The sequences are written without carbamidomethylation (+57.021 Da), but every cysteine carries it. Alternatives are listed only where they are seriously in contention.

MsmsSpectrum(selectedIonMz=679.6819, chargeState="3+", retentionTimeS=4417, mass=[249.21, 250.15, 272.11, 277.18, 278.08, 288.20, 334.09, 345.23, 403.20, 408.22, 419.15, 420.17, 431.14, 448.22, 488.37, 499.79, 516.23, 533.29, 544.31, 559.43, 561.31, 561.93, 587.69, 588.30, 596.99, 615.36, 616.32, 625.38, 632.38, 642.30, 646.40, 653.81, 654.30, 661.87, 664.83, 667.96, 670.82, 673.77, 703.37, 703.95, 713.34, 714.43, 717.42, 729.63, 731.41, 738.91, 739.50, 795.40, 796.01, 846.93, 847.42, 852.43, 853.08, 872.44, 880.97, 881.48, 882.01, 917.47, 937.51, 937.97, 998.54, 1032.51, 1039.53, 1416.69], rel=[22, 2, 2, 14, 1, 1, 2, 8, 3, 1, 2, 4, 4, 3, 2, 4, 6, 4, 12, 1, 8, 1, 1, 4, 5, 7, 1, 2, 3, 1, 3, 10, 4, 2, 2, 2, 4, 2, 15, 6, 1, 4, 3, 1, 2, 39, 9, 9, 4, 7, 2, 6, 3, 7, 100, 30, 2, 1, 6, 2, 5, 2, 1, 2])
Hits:
- YLGNLAVNGHPAELGADPTK (99%)
Modifications: none
Formula: C90H141N25O29
Theoretical neutral mass: 2036.0327 Da
Intensity explained: 69%
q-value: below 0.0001
Species: Prymnesium parvum
Neutral mass: 2036.024 Da
Stretches of unproven order: Y1-L2, G9-H10, P11-L14, G15-D17, P18-K20
Peak annotations: 345.23 = y3+, 588.30 = y6+, 998.54 = y10+, 499.79 = y10++, 596.99 = y12++, 653.81 = y13++, 738.91 = y15++, 795.40 = y16++, 852.43 = y17++, 880.97 = y18++, 277.18 = b2+, 334.09 = b3+, 448.22 = b4+, 561.31 = b5+, 632.38 = b6+, 1039.53 = b10+, 846.93 = b17++, 431.14 = b4-NH3+, 544.31 = b5-NH3+, 615.36 = b6-NH3+, 714.43 = b7-NH3+, 249.21 = a2+, 533.29 = a5+, 703.37 = y14++ or a7+, 616.32 = b6-NH3+ M+1

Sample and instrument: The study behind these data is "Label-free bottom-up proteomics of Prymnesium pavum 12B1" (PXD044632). organism=Prymnesium parvum. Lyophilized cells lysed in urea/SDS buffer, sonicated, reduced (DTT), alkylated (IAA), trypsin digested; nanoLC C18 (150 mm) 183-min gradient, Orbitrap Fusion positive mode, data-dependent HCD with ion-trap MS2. Sample details: strain: 12B1; material: lyophilized cell pellet; extract: tryptic peptides (urea/SDS lysate). Digested with trypsin. Peptides were fragmented with CID and the spectra were recorded on Orbitrap Fusion. Low-resolution MS/MS; allow 0.5 m/z on fragment masses.